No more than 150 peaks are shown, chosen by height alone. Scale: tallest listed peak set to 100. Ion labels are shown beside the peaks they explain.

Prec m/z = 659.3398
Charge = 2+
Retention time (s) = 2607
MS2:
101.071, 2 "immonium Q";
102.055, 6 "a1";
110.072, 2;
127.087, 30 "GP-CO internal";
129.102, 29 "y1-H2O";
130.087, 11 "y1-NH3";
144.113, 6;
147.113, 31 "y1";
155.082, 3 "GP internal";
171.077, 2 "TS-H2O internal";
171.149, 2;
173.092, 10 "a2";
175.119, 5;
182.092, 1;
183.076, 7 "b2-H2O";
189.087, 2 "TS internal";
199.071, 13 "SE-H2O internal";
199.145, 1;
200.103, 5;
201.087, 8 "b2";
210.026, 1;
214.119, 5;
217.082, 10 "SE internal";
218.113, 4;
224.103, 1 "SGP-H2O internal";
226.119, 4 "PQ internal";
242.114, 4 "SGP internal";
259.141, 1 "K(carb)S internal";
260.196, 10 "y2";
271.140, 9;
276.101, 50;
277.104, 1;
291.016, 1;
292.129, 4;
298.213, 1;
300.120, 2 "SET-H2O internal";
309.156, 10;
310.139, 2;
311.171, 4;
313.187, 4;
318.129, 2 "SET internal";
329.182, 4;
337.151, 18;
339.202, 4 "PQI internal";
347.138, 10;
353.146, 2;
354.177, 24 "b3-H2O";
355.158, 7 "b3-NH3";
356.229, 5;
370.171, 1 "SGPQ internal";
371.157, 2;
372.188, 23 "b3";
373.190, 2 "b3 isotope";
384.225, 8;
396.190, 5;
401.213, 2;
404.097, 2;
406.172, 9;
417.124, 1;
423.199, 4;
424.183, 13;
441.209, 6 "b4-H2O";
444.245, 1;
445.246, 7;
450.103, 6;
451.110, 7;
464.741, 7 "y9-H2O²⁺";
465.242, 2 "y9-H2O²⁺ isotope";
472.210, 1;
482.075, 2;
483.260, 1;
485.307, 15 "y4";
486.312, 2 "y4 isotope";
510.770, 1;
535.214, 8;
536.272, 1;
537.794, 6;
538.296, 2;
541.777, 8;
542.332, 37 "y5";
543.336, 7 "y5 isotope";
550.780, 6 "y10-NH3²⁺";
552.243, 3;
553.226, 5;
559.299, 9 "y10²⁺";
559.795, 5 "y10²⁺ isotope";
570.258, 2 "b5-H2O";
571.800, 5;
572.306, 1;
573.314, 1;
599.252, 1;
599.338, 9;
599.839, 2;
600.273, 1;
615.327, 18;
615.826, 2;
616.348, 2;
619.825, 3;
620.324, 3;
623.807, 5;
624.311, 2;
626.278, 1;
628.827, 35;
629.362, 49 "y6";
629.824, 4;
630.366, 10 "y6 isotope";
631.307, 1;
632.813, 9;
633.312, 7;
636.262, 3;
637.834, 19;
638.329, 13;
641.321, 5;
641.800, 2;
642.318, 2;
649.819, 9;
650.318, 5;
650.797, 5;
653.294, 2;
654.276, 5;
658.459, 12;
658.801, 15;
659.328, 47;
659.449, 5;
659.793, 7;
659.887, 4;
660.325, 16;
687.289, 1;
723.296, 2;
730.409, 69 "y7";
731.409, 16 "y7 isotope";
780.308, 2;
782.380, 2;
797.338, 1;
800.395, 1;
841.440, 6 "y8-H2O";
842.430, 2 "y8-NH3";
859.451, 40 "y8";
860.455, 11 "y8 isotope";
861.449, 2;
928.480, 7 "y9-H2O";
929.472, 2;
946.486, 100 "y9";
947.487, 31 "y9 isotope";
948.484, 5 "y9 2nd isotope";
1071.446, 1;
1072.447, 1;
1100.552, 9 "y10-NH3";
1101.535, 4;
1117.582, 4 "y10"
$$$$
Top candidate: EAK(carb)SETSGPQIK
Conf.: 95%
Modified residues: carbamylation on K3 | Formula: C54H92N16O22 | Calculated mass: 1316.6572 Da | Explained intensity: 55% | Observed mass: 1316.665 Da

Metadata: The sample comes from Homo sapiens. Sample conditions: material: glioblastoma cell line cells. Fragmentation | HCD.